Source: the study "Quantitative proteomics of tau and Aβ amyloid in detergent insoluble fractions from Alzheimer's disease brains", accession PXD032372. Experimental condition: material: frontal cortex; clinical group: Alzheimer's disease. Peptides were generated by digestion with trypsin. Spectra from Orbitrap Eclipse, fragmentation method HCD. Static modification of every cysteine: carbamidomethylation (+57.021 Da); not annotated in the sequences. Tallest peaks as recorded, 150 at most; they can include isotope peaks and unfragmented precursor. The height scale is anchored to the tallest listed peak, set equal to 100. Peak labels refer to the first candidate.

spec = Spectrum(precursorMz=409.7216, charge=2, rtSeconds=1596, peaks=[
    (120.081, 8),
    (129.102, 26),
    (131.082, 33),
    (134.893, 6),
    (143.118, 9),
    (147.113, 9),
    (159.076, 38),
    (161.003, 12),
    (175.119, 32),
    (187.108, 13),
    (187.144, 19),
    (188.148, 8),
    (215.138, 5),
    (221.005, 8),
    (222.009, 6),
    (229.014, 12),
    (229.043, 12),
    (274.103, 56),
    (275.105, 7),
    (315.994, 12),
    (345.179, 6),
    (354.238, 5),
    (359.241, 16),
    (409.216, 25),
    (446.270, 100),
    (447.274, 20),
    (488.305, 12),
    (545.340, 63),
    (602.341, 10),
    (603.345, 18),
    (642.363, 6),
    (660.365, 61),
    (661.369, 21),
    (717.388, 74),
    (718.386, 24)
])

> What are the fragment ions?
131.082,a_2
159.076,b_2
175.119,y_1
187.108,internal-VS
274.103,b_3
275.105,b_3 13C
359.241,y_3
446.270,y_4
447.274,y_4 13C
545.340,y_5
660.365,y_6
661.369,y_6 13C
717.388,y_7
718.386,y_7 13C

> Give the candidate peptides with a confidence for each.
TGDVSALR, confident

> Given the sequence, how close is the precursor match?
The theoretical value, m/z 409.7220, yields a relative error of -0.9 ppm.